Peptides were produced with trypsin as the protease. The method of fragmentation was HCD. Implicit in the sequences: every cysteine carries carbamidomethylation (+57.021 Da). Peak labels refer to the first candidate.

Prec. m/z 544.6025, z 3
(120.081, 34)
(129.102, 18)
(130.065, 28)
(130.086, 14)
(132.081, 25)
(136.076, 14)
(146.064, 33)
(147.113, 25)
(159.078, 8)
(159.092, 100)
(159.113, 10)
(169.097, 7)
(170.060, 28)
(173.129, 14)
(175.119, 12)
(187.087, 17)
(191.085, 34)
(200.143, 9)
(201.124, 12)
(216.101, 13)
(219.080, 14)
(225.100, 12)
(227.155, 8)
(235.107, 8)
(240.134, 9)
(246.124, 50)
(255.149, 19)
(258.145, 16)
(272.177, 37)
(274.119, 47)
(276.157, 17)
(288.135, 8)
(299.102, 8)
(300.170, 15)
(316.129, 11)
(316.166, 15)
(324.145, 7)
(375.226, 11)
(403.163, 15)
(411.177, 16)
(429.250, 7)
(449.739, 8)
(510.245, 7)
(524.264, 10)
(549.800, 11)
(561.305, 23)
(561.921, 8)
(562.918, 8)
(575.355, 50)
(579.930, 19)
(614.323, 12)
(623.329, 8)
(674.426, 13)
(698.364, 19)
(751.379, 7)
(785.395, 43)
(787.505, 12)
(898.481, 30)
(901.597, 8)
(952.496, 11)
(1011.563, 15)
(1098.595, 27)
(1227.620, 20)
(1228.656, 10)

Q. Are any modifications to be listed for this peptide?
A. None.

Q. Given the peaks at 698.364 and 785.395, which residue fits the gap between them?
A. The spacing of 87.031 matches serine (S), whose residue mass is 87.032.

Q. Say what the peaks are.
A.
- y1 +K, 147.113
- y2 +E, 276.157
- y3 +V, 375.226
- y4 +W, 561.305
- y5 +H, 698.364
- y6 +S, 785.395
- y7 +L, 898.481
- y7^2, 449.739
- y8 +L, 1011.563
- y9 +S, 1098.595
- y9^2, 549.800
- y10^2 +E, 614.323
- b2 +MS, 219.080
- y1-H2O, 129.102
- y1-NH3, 130.086
- y2-H2O, 258.145
- a2, 191.085
- internal SWE, 403.163
- internal SHW, 411.177
- internal SHWV, 510.245
- internal LSHW, 524.264
- immonium W, 159.092

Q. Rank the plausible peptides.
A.
#1 MSWESLLSHWVEK: very high, 99%

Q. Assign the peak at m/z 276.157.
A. You are looking at y2 at m/z 276.157, which corresponds to the last 2 residues (EK), charge 1+.

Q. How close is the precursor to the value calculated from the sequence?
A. Calculation gives m/z 544.6011, hence an error of +2.6 ppm.

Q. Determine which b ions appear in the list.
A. b2.

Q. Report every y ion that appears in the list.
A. y1, y2, y3, y4, y5, y6, y7, y8, y9 and y10.